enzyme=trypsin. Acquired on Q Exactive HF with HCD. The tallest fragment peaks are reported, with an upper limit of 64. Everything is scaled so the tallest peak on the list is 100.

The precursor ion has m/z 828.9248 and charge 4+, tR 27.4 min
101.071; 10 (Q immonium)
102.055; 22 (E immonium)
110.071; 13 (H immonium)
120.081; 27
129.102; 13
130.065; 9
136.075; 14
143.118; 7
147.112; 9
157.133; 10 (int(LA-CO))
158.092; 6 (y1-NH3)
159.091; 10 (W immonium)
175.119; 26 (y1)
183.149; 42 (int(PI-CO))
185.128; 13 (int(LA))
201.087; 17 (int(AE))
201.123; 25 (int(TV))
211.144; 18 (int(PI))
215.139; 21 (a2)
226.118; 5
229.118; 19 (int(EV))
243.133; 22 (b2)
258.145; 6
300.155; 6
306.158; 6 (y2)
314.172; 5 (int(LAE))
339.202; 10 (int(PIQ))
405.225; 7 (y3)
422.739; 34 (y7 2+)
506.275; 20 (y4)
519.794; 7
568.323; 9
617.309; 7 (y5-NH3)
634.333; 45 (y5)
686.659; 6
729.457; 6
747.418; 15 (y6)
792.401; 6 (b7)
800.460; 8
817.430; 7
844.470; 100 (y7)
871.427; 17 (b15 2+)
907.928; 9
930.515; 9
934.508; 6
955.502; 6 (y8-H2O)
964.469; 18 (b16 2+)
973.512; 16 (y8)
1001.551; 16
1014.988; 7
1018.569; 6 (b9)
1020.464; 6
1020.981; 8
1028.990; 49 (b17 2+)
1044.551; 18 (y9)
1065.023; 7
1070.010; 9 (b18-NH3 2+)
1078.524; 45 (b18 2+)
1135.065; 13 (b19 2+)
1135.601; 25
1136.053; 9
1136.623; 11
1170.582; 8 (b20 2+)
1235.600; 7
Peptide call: LEVNQAHLLDELDHNWEVLAEPIQTVMR (highly likely)
Elemental formula: C146H230N40O46S
Monoisotopic mass: 3311.6609 Da
Bond coverage: 16 of 27
Precursor neutral mass: 3311.670 Da